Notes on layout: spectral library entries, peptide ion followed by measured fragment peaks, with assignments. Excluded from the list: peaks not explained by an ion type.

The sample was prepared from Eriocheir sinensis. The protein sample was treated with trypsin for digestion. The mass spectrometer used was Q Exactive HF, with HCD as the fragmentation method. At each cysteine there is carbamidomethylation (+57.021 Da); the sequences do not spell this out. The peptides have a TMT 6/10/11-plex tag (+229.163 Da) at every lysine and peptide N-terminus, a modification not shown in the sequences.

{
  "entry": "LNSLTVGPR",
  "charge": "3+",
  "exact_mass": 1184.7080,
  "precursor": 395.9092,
  "MZ": [112.087, 155.082, 157.108, 158.092, 173.129, 175.119, 183.113, 201.124, 215.139, 230.170, 255.145, 258.145, 272.172, 311.182, 312.166, 315.259, 329.193, 343.254, 389.906, 411.234, 428.261, 429.302, 457.297, 511.298, 512.285, 516.334, 526.318, 529.309, 544.329, 624.381, 629.418, 639.403, 640.392, 657.413, 740.451, 758.463],
  "ab": [5, 6, 2, 6, 20, 27, 2, 4, 2, 26, 16, 1, 13, 1, 33, 8, 62, 28, 6, 5, 45, 5, 60, 3, 2, 37, 22, 82, 100, 2, 9, 2, 2, 15, 8, 4],
  "label": ["immonium R-NH3", "int GP", "y(1)-H2O", "y(1)-NH3", "int SL-CO", "y(1)", "int SL-H2O", "int SL", "int LT", "intact tag", "y(2)-NH3", "int TVG", "y(2)", "y(3)-H2O", "y(3)-NH3", "a(1)", "y(3)", "b(1)", "precursor-H2O+++", "y(4)-NH3", "y(4)", "a(2)", "b(2)", "y(5)-H2O", "y(5)-NH3", "a(3)", "b(3)-H2O", "y(5)", "b(3)", "y(6)-H2O", "a(4)", "b(4)-H2O", "b(4)-NH3", "b(4)", "b(5)-H2O", "b(5)"]
}
Estimated probability: 99%

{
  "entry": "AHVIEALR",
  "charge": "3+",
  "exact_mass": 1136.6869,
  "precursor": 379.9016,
  "MZ": [102.055, 110.071, 112.087, 157.108, 157.133, 158.092, 175.119, 185.128, 185.164, 201.087, 213.159, 215.139, 219.637, 230.170, 243.134, 269.171, 271.176, 273.212, 288.202, 301.207, 314.171, 342.213, 359.240, 410.271, 438.266, 470.272, 471.254, 488.282, 509.340, 537.334, 601.366, 700.434],
  "ab": [1, 53, 3, 1, 5, 12, 36, 3, 7, 5, 1, 3, 21, 11, 5, 6, 9, 8, 3, 39, 5, 5, 24, 20, 100, 7, 1, 50, 5, 17, 36, 5],
  "label": ["immonium E", "immonium H", "immonium R-NH3", "y(1)-H2O", "int AL-CO", "y(1)-NH3", "y(1)", "int AL", "int VI-CO", "int EA", "int VI", "int IE-CO", "b(2)++", "intact tag", "int IE", "b(3)++", "y(2)-NH3", "a(1)", "y(2)", "b(1)", "int IEA", "y(3)-NH3", "y(3)", "a(2)", "b(2)", "y(4)-H2O", "y(4)-NH3", "y(4)", "a(3)", "b(3)", "y(5)", "y(6)"]
}
Estimated probability: 99%

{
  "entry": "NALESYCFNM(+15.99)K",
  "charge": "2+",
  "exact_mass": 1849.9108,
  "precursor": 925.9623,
  "MZ": [230.170, 316.217, 344.213, 376.275, 387.254, 415.250, 459.312, 500.339, 528.334, 573.355, 629.379, 637.353, 657.376, 720.424, 744.410, 879.472, 880.453, 893.963, 907.472, 1043.516, 1067.497, 1130.550, 1214.564, 1259.591, 1328.605, 1372.670],
  "ab": [44, 4, 13, 16, 5, 16, 6, 2, 12, 5, 3, 1, 12, 1, 8, 1, 4, 100, 5, 3, 4, 5, 3, 5, 3, 2],
  "label": ["intact tag", "a(1)", "b(1)", "y(1)", "a(2)", "b(2)", "y(2)-CH4SO", "a(3)", "b(3)", "y(3)-CH4SO", "a(4)", "y(3)", "b(4)", "y(4)-CH4SO", "b(5)", "a(6)", "y(5)-CH4SO", "precursor-CH4SO++", "b(6)", "y(6)-CH4SO", "b(7)", "y(7)-CH4SO", "b(8)", "y(8)-CH4SO", "b(9)", "y(9)-CH4SO"]
}
Estimated probability: 99%

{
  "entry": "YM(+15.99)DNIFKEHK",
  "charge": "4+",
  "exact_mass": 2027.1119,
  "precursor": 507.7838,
  "MZ": [102.055, 104.053, 110.072, 120.081, 136.076, 230.170, 257.171, 312.687, 365.238, 376.275, 382.906, 393.233, 420.600, 458.615, 476.270, 491.786, 492.036, 500.321, 503.531, 503.781, 504.029, 513.334, 540.268, 573.855, 591.297, 616.365, 624.367, 630.397, 634.378, 642.377, 655.295, 705.340, 769.338, 818.424, 882.424],
  "ab": [10, 7, 41, 60, 8, 77, 14, 6, 26, 68, 15, 25, 4, 7, 7, 34, 41, 52, 5, 5, 5, 24, 17, 100, 25, 12, 5, 14, 8, 15, 17, 30, 28, 8, 5],
  "label": ["immonium E", "immonium M", "immonium H", "immonium F", "immonium Y", "intact tag", "y(2)++", "y(3)-H2O++", "a(1)", "y(1)", "y(5)+++", "b(1)", "y(6)+++", "y(7)+++", "b(2)-CH4SO", "precursor-CH4SO++++", "precursor-CH4SO++++ 13C", "y(4)++", "precursor-NH3++++", "precursor-NH3++++ 13C", "precursor-NH3++++ 13C2", "y(2)", "b(2)", "y(5)++", "b(3)-CH4SO", "int FKE-H2O", "y(3)-H2O", "y(6)++", "int FKE", "y(3)", "b(3)", "b(4)-CH4SO", "b(4)", "b(5)-CH4SO", "b(5)"]
}
Estimated probability: 99%

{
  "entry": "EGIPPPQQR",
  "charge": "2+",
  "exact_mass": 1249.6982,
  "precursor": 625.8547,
  "MZ": [101.071, 112.087, 158.092, 175.119, 226.118, 230.170, 286.151, 331.218, 354.177, 359.213, 361.701, 388.240, 416.234, 420.224, 451.231, 501.323, 511.262, 528.288, 529.319, 548.284, 608.314, 616.850, 705.368, 722.394, 835.477, 892.501],
  "ab": [5, 6, 6, 43, 2, 48, 6, 13, 2, 23, 2, 2, 49, 8, 4, 41, 5, 4, 100, 4, 10, 3, 22, 100, 3, 21],
  "label": ["immonium Q", "immonium R-NH3", "y(1)-NH3", "y(1)", "int PQ", "intact tag", "y(2)-NH3", "a(1)", "int PQQ", "b(1)", "y(6)++", "a(2)", "b(2)", "int PPPQ", "int PPQQ", "a(3)", "y(4)-NH3", "y(4)", "b(3)", "int PPPQQ", "y(5)-NH3", "precursor-H2O++", "y(6)-NH3", "y(6)", "y(7)", "y(8)"]
}
Estimated probability: 90%

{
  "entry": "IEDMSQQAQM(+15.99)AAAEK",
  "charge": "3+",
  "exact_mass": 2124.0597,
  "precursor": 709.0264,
  "MZ": [101.071, 102.055, 104.053, 230.170, 343.254, 376.275, 505.320, 576.356, 587.325, 647.392, 718.364, 718.430, 801.468, 805.396, 933.456, 976.497, 1000.560, 1061.515, 1132.548],
  "ab": [31, 17, 8, 100, 7, 46, 19, 53, 30, 40, 29, 31, 11, 18, 25, 8, 9, 17, 10],
  "label": ["immonium Q", "immonium E", "immonium M", "intact tag", "b(1)", "y(1)", "y(2)", "y(3)", "b(3)", "y(4)", "b(4)", "y(5)", "y(6)-CH4SO", "b(5)", "b(6)", "y(7)-NH3", "y(8)-CH4SO", "b(7)", "b(8)"]
}
Estimated probability: 99%